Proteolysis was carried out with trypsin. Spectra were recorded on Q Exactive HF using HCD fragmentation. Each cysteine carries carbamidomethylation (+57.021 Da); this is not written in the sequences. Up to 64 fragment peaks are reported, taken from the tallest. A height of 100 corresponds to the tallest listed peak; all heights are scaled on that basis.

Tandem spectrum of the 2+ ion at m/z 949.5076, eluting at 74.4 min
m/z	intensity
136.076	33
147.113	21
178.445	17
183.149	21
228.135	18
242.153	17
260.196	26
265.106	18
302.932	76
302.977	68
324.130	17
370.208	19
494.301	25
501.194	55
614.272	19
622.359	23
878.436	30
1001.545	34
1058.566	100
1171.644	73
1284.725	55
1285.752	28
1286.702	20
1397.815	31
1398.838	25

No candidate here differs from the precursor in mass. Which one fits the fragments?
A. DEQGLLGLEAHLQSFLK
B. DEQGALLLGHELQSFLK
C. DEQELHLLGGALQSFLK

B

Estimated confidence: near certain
Annotated peaks: 1058.566: y9, 1171.644: y10, 1284.725: y11, 501.194: b5, 1001.545: y8, 1397.815: y12, 260.196: y2, 494.301: y4, 622.359: y5, 147.113: y1, 370.208: int QGAL, 614.272: b6, 324.130: int GHE